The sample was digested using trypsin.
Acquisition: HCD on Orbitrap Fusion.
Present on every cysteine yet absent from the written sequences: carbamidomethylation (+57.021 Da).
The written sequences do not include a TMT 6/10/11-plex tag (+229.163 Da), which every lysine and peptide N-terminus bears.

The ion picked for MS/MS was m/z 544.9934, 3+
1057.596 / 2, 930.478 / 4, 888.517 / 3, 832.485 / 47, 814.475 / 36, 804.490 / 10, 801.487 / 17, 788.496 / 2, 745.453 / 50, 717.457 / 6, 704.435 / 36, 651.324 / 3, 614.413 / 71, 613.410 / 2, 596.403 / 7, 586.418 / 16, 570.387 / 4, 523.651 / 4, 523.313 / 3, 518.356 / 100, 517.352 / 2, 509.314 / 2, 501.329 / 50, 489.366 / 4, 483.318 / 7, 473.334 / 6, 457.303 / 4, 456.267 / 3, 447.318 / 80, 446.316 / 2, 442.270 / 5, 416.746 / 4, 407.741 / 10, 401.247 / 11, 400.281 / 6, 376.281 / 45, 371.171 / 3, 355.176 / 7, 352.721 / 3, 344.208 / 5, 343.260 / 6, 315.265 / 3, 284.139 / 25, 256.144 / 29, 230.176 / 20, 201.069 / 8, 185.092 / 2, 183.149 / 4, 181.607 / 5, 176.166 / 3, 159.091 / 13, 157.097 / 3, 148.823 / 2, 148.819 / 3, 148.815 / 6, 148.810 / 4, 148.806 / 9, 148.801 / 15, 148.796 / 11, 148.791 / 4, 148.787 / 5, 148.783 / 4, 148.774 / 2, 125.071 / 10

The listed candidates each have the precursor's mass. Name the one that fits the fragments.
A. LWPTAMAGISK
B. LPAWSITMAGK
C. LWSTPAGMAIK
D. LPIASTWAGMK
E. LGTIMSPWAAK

E

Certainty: confident
Ion assignments: 157.097 int(SP-CO), 159.091 immonium W, 185.092 int(SP), 315.265 a1, 343.260 b1, 344.208 y4-NH3++, 352.721 y4++, 376.281 y1, 400.281 b2, 401.247 y5++, 447.318 y2, 473.334 a3, 483.318 b3-H2O, 501.329 b3, 518.356 y3, 586.418 a4, 596.403 b4-H2O, 614.413 b4, 704.435 y4, 717.457 a5, 745.453 b5, 801.487 y5, 804.490 a6, 814.475 b6-H2O, 832.485 b6, 888.517 y6